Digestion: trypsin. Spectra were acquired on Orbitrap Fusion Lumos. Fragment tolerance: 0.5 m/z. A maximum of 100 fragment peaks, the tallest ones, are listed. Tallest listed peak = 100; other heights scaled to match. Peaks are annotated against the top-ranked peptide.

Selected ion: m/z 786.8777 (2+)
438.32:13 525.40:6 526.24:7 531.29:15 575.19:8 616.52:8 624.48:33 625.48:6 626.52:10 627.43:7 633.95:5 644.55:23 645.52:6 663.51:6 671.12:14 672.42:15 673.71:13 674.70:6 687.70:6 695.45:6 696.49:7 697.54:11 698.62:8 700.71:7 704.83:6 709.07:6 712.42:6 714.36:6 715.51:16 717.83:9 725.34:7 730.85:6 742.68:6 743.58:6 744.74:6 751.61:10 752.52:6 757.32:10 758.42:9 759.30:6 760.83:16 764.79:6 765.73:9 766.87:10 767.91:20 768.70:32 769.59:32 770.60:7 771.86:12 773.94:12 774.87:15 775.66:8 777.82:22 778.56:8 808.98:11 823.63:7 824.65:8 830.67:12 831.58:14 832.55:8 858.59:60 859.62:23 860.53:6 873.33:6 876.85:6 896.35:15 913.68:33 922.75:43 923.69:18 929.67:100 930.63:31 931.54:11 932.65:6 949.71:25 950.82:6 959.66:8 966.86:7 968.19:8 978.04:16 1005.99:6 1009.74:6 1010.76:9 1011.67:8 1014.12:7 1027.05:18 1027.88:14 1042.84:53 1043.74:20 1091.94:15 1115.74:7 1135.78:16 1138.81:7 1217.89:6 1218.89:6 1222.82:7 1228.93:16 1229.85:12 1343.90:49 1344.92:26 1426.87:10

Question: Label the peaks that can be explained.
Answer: 438.32 -> y4, 616.52 -> a5, 624.48 -> y5, 625.48 -> y5 isotope, 626.52 -> b5-H2O, 644.55 -> b5, 645.52 -> b5 isotope, 697.54 -> b6-H2O, 715.51 -> b6, 858.59 -> y7, 859.62 -> y7 isotope, 929.67 -> y8, 930.63 -> y8 isotope, 949.71 -> b8, 950.82 -> b8 isotope, 1042.84 -> y9, 1043.74 -> y9 isotope, 1135.78 -> b9, 1222.82 -> b10, 1228.93 -> y10, 1229.85 -> y10 isotope, 1343.90 -> y11, 1344.92 -> y11 isotope, 1426.87 -> b12

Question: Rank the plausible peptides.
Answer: TQDWLAAYWSGFK
ID confidence: firm, 99%
Alternative assignments: none found